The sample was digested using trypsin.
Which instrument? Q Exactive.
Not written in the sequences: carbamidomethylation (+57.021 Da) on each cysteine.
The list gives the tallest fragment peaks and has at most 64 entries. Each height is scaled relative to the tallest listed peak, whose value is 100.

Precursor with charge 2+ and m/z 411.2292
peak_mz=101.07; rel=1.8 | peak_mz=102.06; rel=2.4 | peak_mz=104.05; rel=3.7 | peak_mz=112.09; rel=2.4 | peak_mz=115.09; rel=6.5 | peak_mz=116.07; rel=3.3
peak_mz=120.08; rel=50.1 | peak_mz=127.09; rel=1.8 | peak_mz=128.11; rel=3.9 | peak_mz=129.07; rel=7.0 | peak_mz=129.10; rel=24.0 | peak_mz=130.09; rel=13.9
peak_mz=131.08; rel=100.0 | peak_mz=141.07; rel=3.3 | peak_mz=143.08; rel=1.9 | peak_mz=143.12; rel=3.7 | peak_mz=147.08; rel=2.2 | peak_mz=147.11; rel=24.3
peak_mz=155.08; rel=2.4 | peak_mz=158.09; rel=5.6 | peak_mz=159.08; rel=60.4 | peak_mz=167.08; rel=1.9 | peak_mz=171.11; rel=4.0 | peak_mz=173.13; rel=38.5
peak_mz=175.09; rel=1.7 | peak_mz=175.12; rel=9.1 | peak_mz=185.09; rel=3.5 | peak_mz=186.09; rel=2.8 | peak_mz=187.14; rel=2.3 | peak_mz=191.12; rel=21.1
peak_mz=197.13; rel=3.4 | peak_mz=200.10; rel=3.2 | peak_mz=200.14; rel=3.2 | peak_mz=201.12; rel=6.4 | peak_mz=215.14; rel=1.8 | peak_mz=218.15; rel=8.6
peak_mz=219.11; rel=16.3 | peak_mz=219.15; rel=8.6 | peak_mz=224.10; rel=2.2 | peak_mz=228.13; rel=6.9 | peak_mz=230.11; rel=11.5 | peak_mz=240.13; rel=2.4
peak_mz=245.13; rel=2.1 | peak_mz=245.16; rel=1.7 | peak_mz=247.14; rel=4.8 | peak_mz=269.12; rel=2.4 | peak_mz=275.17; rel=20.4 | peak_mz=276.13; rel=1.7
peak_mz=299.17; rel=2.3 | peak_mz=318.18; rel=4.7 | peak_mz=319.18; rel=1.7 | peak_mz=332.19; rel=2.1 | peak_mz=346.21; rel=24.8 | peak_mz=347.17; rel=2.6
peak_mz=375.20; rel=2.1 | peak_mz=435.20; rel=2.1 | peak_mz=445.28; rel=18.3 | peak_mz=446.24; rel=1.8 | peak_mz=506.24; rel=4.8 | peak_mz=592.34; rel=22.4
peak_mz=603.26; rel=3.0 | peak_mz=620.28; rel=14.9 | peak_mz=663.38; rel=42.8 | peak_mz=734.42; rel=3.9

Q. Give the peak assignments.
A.
* 131.08 = a2
* 159.08 = b2
* 120.08 = Imm-F
* 663.38 = y7
* 346.21 = y4
* 147.11 = y1
* 129.10 = y1-H2O
* 592.34 = y6
* 191.12 = internal AF-CO
* 275.17 = y3
* 445.28 = y5
* 219.11 = internal AF
* 130.09 = y1-NH3
* 230.11 = b3
* 219.15 = internal FV-CO
* 218.15 = y2
* 129.07 = internal AG
* 228.13 = internal VAG
* 115.09 = internal AA-CO
* 201.12 = y2-NH3
* 247.14 = internal FV
* 318.18 = internal AFV
* 171.11 = internal VA
* 734.42 = y8
* 143.12 = internal VA-CO
* 141.07 = b2-H2O
* 200.14 = y2-H2O
* 200.10 = internal AGA
* 299.17 = internal VAGA
* 332.19 = y7++
* 375.20 = internal FVAG
* 143.08 = internal AA
* 101.07 = internal AG-CO

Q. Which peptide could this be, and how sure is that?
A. {"SAAFVAGAK": "confident, 99%"}

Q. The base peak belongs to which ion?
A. The ion observed at m/z 131.08 is a2. It represents the first 2 residues (SA), charge 1+, minus CO.

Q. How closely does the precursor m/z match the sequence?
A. m/z (calc) = 411.2294; error = -0.6 ppm.